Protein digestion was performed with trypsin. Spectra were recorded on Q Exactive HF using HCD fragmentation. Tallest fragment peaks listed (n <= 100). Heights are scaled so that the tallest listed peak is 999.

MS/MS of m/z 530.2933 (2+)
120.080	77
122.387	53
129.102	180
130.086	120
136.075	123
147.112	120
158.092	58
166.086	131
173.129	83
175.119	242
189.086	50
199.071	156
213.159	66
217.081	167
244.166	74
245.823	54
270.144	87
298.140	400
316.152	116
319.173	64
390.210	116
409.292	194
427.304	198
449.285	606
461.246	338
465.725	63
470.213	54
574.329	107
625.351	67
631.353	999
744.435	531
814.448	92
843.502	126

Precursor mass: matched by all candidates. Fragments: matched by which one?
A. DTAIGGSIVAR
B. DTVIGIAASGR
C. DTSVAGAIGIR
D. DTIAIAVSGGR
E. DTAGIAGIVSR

B: DTVIGIAASGR.

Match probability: 0.99
Ions assigned:
175.12: y1
319.17: y3
390.21: y4
461.25: y5
574.33: y6
631.35: y7
744.44: y8
843.50: y9
217.08: b2
316.15: b3
158.09: y1-NH3
199.07: b2-H2O
298.14: b3-H2O
189.09: a2
213.16: internal-VI